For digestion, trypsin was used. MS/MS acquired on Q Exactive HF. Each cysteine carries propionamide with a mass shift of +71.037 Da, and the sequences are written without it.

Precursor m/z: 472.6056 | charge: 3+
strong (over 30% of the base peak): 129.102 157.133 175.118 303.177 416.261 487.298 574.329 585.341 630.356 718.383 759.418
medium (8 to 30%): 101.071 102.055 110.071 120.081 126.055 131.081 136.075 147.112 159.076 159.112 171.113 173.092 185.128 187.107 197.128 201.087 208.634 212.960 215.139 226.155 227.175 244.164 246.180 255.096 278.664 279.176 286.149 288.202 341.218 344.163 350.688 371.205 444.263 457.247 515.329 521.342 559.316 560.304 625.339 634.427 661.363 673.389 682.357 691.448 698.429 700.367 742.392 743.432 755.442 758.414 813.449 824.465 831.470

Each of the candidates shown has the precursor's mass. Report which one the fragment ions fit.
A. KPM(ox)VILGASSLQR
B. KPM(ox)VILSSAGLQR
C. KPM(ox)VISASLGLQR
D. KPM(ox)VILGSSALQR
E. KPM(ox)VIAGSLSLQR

KPM(ox)VILGSSALQR, candidate D. Matched b and y ions per candidate: 11 for A, 9 for B, 8 for C, 13 for D and 7 for E.

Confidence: almost certain, 99%
Fragment assignments: immonium Q = 101.071, internal-SA-CO = 131.081, internal-AL-CO = 157.133, internal-SA = 159.076, internal-LG = 171.113, y_1 = 175.118, internal-AL = 185.128, y_3(2+) = 208.634, b_2 = 226.155, internal-IL = 227.175, y_5-H2O(2+) = 278.664, y_2-NH3 = 286.149, y_2 = 303.177, internal-PM(ox)V = 344.163, y_7-H2O(2+) = 350.688, y_3 = 416.261, internal-PM(ox)VI = 457.247, y_4 = 487.298, b_5-CH4SO = 521.342, y_5 = 574.329, b_5 = 585.341, b_6-CH4SO = 634.427, y_6 = 661.363, b_7-CH4SO = 691.448, b_6 = 698.429, y_7-H2O = 700.367, y_7 = 718.383, b_7 = 755.442, y_8-H2O = 813.449, b_8-H2O = 824.465, y_8 = 831.470